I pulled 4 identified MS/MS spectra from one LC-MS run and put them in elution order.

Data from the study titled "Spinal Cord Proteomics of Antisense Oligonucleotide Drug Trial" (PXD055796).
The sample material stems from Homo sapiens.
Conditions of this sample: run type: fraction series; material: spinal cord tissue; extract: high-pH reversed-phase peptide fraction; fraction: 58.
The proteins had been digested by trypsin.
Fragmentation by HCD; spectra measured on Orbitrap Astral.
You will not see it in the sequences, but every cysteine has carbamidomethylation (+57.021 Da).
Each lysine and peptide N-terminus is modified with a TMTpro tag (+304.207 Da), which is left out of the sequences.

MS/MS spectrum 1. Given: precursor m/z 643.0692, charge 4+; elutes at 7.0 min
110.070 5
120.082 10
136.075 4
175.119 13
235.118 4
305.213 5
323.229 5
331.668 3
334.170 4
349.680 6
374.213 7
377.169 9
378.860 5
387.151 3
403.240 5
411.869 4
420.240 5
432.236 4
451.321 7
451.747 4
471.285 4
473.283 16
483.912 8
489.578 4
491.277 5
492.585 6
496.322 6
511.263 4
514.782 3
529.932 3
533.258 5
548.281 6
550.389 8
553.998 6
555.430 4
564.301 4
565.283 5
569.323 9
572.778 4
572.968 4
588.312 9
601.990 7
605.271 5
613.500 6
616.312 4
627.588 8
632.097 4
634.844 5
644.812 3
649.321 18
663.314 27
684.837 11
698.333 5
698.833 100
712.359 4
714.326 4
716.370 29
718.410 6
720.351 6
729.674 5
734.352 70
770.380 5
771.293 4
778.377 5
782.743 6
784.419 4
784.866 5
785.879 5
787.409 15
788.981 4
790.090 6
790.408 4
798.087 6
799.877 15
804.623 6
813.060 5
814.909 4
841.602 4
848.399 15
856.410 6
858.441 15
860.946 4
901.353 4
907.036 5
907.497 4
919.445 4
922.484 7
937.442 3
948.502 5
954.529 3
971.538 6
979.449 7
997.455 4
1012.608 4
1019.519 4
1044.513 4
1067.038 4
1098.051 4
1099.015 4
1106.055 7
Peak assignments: {"175.119": "y1", "374.213": "y3", "473.283": "y4", "588.312": "y5", "716.370": "y6", "787.409": "y7", "858.441": "y8", "971.538": "y9", "491.277": "b2", "533.258": "b7++", "663.314": "b9++", "698.833": "b10++", "734.352": "b11++", "799.877": "b12++", "856.410": "b13++", "349.680": "y6-H2O++", "770.380": "y7-NH3", "572.778": "b8-H2O++", "136.075": "imm Y", "305.213": "whole tag"}
Sequence: ADRDESSPYAAMLAAQDVAQR
Assignment confidence: 0.99
Calculated monoisotopic mass: 2568.2563 Da; Explained intensity: 46%; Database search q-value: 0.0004

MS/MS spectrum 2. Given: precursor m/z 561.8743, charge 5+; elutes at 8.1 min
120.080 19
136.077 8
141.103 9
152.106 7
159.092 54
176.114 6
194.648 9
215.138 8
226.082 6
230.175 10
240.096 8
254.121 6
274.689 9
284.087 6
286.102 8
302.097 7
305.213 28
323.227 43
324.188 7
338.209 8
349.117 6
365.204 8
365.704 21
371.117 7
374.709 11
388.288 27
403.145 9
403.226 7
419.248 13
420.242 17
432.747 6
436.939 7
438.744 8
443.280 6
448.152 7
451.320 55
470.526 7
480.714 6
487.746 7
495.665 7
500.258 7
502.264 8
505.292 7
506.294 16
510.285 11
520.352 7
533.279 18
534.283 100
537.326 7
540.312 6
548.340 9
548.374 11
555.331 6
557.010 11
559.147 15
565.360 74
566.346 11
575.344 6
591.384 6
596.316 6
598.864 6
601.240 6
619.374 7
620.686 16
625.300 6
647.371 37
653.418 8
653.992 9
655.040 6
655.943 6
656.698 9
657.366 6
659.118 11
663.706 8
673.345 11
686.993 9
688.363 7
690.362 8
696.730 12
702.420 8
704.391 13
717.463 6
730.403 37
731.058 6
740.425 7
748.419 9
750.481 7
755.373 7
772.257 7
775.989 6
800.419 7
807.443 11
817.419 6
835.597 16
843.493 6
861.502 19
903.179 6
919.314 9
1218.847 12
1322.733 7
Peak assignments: {"451.320": "y1", "565.360": "y2", "420.242": "b1", "534.283": "b2", "647.371": "b3", "748.419": "b4", "861.502": "b5", "548.340": "y2-NH3", "403.226": "y4-NH3++", "730.403": "b4-H2O", "843.493": "b5-H2O", "506.294": "a2", "619.374": "a3", "284.087": "internal DGE-H2O", "302.097": "internal DGE", "448.152": "internal DM(+15.99)QG", "502.264": "internal TLWT", "159.092": "imm W", "305.213": "whole tag"}
Sequence: DNLTLWTSDM(+15.99)QGDGEEQNK
Assignment confidence: 0.90
Calculated monoisotopic mass: 2804.3420 Da; Explained intensity: 40%; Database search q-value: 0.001

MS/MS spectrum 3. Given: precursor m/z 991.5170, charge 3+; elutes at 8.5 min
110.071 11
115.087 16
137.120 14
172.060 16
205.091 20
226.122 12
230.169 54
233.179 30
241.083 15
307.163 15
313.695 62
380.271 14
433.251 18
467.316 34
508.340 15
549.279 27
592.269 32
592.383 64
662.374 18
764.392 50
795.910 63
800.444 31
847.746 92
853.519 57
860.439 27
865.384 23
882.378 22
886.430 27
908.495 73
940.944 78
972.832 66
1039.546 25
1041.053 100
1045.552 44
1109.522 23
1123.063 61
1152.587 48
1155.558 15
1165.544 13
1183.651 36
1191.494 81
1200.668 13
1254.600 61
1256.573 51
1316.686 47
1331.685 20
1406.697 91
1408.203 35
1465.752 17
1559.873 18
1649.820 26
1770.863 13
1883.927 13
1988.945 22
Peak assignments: {"508.340": "y2", "800.444": "y4", "1200.668": "y7", "1041.053": "y12++", "549.279": "b2", "662.374": "b3", "1183.651": "y7-NH3"}
Sequence: EDLDDAFKDDRFPEYGK
Assignment confidence: 0.90
Calculated monoisotopic mass: 2971.5385 Da; Explained intensity: 12%; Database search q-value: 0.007

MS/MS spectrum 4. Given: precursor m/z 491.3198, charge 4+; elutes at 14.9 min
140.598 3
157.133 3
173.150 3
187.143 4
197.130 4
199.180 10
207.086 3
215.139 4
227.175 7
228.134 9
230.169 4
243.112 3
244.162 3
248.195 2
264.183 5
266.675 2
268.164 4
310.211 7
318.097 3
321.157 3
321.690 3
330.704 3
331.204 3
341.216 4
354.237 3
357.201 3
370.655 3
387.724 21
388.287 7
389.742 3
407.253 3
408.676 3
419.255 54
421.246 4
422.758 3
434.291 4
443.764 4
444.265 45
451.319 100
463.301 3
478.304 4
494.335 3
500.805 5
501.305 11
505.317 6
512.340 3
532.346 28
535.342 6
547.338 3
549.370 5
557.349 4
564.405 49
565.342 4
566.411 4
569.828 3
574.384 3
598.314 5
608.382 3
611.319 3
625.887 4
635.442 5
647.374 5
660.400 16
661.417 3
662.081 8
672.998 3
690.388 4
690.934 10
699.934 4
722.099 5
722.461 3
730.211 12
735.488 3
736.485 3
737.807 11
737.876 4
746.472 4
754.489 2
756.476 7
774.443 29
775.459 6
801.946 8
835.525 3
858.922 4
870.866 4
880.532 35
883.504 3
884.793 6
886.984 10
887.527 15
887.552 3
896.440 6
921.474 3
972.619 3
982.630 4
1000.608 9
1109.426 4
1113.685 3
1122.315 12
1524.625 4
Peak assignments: {"451.319": "y1", "564.405": "y2", "635.442": "y3", "736.485": "y4", "419.255": "b1", "532.346": "b2", "660.400": "b3", "774.443": "b4", "887.527": "b5", "1000.608": "b6", "1113.685": "b7", "434.291": "y1-NH3", "972.619": "a6", "341.216": "internal NLL"}
Sequence: NLQNLLILTAIK
Assignment confidence: 0.99
Calculated monoisotopic mass: 1961.2534 Da; Explained intensity: 40%; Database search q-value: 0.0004